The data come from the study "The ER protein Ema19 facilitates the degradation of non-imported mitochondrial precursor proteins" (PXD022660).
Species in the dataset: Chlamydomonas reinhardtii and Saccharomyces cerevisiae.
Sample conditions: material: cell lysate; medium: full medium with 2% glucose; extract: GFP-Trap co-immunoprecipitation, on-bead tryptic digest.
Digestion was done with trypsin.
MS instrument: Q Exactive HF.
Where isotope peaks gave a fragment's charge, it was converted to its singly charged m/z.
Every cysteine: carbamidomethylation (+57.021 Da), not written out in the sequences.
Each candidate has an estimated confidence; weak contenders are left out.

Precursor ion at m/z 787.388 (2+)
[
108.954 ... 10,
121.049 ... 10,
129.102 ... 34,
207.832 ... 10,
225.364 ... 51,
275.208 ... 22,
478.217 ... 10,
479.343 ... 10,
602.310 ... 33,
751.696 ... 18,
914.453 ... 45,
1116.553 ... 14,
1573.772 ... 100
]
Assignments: [(275.208, "y(2)+"), (602.310, "y(5)+"), (914.453, "y(8)+"), (1116.553, "y(10)+"), (129.102, "y(1)-H2O+"), (478.217, "b(9)-NH3++"), (1573.772, "precursor+")]
ID: KEEATTPTNPDDKK, 0.90
Chemical formula: C65H108N18O27
Matched intensity: 70%
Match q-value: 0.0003
Precursor neutral mass: 1572.761 Da
Stretches of unproven order: K1-A4, P7-N9, P10-D12